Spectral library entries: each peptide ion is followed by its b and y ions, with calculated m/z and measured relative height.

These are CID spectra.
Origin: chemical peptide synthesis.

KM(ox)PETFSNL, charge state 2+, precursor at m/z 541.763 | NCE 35
246.145 ... 397 y2
276.138 ... 646 b2
333.177 ... 485 y3
375.678 ... 88 b6++
419.194 ... 162 b7++
476.216 ... 970 b8++
480.245 ... 441 y4
502.233 ... 500 b4
581.293 ... 309 y5
603.281 ... 455 b5
750.349 ... 999 b6
807.388 ... 984 y7
837.381 ... 838 b7
951.424 ... 514 b8
954.424 ... 29 y8

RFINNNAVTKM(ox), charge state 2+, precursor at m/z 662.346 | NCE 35
294.148 ... 151 y2
395.196 ... 182 y3
415.717 ... 61 b7++
417.261 ... 30 b3
465.251 ... 30 b8++
494.264 ... 61 y4
515.775 ... 121 b9++
531.304 ... 91 b4
565.301 ... 91 y5
579.823 ... 212 b10++
584.295 ... 61 y10++
645.347 ... 212 b5
759.390 ... 91 b6
830.427 ... 212 b7
907.430 ... 30 y8
929.495 ... 999 b8
1030.543 ... 605 b9
1158.638 ... 242 b10

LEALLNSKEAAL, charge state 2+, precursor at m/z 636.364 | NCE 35
203.139 ... 100 y2
243.134 ... 160 b2
274.176 ... 20 y3
314.171 ... 290 b3
403.219 ... 50 y4
427.255 ... 270 b4
499.779 ... 70 b9++
515.301 ... 110 y10++
531.314 ... 100 y5
535.298 ... 400 b10++
540.339 ... 370 b5
570.817 ... 999 b11++
579.822 ... 60 y11++
618.346 ... 450 y6
654.382 ... 110 b6
732.389 ... 539 y7
741.414 ... 80 b7
845.473 ... 390 y8
869.509 ... 70 b8
958.557 ... 110 y9
998.552 ... 90 b9
1029.594 ... 220 y10
1069.589 ... 460 b10
1140.626 ... 250 b11

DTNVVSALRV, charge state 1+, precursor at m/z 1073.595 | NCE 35
430.193 ... 20 b4
529.262 ... 10 b5
644.409 ... 20 y6
687.331 ... 20 b7
743.477 ... 20 y7
800.415 ... 30 b8
857.520 ... 30 y8
956.516 ... 190 b9
958.568 ... 999 y9

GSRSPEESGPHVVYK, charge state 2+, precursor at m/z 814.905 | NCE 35
301.162 ... 30 b3
310.176 ... 70 y2
388.194 ... 30 b4
409.245 ... 110 y3
508.313 ... 50 y4
561.252 ... 609 b11++
610.786 ... 470 b12++
614.289 ... 200 b6
645.372 ... 30 y5
660.321 ... 999 b13++
742.425 ... 639 y6
743.332 ... 330 b7
786.394 ... 30 y14++
799.446 ... 70 y7
830.364 ... 40 b8
886.478 ... 100 y8
887.385 ... 120 b9
984.438 ... 20 b10
1015.521 ... 50 y9
1121.497 ... 90 b11
1220.565 ... 210 b12
1241.616 ... 40 y11
1319.634 ... 130 b13
1328.648 ... 50 y12
1482.697 ... 20 b14
1484.749 ... 40 y13

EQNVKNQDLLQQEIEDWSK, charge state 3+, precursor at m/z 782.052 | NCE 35
234.145 ... 90 y2
258.108 ... 70 b2
300.161 ... 10 b5++
357.182 ... 20 b6++
372.151 ... 20 b3
389.193 ... 30 y6++
420.224 ... 280 y3
421.212 ... 60 b7++
453.714 ... 430 y7++
471.220 ... 120 b4
478.725 ... 30 b8++
517.743 ... 160 y8++
535.251 ... 829 y4
581.772 ... 380 y9++
591.809 ... 200 b10++
599.315 ... 220 b5
638.314 ... 330 y10++
655.839 ... 340 b11++
664.294 ... 809 y5
694.856 ... 110 y11++
713.358 ... 100 b6
719.868 ... 420 b12++
752.370 ... 70 y12++
777.378 ... 50 y6
816.399 ... 30 y13++
840.931 ... 310 b14++
841.416 ... 450 b7
873.421 ... 80 y14++
905.453 ... 320 b15++
906.420 ... 829 y7
937.468 ... 440 y15++
956.443 ... 70 b8
962.966 ... 240 b16++
987.002 ... 50 y16++
1034.479 ... 999 y8
1044.024 ... 380 y17++
1056.006 ... 360 b17++
1069.527 ... 180 b9
1099.522 ... 170 b18++
1108.053 ... 10 y18++
1162.537 ... 599 y9
1182.611 ... 300 b10
1275.622 ... 160 y10
1310.670 ... 100 b11
1388.706 ... 40 y11

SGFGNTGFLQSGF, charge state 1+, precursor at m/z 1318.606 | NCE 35
438.198 ... 44 y4
463.194 ... 22 b5
551.282 ... 99 y5
564.241 ... 44 b6
698.351 ... 55 y6
755.372 ... 220 y7
768.331 ... 198 b8
856.420 ... 329 y8
881.415 ... 439 b9
970.463 ... 143 y9
1009.474 ... 999 b10
1027.484 ... 450 y10
1096.506 ... 692 b11
1153.527 ... 527 b12
1174.553 ... 428 y11
1231.574 ... 55 y12